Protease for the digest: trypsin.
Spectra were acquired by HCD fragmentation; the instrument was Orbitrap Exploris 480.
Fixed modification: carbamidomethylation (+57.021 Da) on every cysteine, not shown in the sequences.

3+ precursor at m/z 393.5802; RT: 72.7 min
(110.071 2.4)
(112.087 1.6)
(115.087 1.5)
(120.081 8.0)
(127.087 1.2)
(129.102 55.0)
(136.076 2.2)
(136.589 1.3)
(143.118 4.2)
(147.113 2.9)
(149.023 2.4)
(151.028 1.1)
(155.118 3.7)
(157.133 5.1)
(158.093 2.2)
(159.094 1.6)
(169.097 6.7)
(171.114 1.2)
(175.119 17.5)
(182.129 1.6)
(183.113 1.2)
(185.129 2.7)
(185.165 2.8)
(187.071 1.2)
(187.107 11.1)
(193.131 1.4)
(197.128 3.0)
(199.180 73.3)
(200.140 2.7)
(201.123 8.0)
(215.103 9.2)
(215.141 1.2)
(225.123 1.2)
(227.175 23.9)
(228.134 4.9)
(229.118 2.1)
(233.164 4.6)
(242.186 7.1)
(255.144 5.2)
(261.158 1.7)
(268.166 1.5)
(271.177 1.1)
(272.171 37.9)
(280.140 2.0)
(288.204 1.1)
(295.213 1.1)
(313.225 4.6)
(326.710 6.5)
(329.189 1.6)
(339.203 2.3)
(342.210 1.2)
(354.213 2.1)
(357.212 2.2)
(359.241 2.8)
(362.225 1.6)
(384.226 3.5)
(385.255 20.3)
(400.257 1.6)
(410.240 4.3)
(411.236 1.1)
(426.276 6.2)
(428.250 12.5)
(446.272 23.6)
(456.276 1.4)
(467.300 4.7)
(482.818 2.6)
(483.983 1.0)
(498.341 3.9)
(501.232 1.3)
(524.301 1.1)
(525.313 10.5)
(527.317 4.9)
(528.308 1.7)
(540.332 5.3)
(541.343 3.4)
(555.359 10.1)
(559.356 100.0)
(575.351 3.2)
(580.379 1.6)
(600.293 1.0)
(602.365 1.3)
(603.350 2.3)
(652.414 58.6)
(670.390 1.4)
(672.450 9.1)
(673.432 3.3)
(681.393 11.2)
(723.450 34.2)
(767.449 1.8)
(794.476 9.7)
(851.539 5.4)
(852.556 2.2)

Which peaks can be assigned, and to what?
175.119 = y_1; 272.171 = y_2; 136.589 = y_2^2+; 385.255 = y_3; 193.131 = y_3^2+; 498.341 = y_4; 555.359 = y_5; 652.414 = y_6; 326.710 = y_6^2+; 723.450 = y_7; 362.225 = y_7^2+; 851.539 = y_8; 426.276 = y_8^2+; 482.818 = y_9^2+; 540.332 = y_10^2+; 215.103 = b_2; 456.276 = b_4; 527.317 = b_5; 681.393 = b_7; 794.476 = b_8; 158.093 = y_1-NH3; 255.144 = y_2-NH3; 187.107 = a_2; 268.166 = PGI internal; 313.225 = IKA internal; 339.203 = APGI internal; 354.213 = KAPG internal; 357.212 = DIK internal; 428.250 = DIKA internal; 112.087 = imm(R-NH3)

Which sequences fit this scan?
VDIKAPGIIPR - 99%

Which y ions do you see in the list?
y1, y2, y3, y4, y5, y6, y7, y8, y9 and y10.

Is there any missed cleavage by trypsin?
Missed cleavages: 1; C-terminal to K4.